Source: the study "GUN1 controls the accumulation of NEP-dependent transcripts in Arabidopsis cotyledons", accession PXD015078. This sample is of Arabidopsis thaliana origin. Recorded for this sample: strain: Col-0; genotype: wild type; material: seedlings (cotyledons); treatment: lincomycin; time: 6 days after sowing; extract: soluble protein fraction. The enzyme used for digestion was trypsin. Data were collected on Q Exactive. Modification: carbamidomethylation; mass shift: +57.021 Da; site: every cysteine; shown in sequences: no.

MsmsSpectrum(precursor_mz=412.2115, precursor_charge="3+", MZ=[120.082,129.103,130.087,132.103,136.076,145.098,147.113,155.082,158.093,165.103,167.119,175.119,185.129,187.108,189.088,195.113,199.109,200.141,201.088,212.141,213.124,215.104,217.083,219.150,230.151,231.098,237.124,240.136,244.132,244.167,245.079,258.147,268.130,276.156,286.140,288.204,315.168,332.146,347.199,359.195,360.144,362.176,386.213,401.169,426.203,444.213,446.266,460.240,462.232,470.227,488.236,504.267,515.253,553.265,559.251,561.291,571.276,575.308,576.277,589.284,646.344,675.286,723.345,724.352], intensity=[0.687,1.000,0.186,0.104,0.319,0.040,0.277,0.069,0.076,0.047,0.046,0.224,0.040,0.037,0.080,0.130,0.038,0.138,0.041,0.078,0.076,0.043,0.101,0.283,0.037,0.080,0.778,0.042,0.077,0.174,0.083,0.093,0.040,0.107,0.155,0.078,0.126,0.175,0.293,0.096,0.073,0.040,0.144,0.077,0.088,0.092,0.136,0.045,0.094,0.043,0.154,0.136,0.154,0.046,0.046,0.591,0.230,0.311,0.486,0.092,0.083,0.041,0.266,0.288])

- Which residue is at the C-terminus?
  It is leucine or isoleucine (L/I).

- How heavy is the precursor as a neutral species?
  1233.613 Da, the result of (m/z minus 1.00728) times 3.

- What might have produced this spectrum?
  #1 KTEETAAKDEL: 0.99

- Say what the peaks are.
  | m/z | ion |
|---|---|
| 132.103 | y1 |
| 504.267 | y4 |
| 575.308 | y5 |
| 646.344 | y6 |
| 230.151 | b2 |
| 359.195 | b3 |
| 488.236 | b4 |
| 589.284 | b5 |
| 212.141 | b2-H2O |
| 213.124 | b2-NH3 |
| 470.227 | b4-H2O |
| 571.276 | b5-H2O |
| 286.140 | b5-H2O 2+ |
| 460.240 | a4 |
| 561.291 | a5 |

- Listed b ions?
  b2, b3, b4 and b5.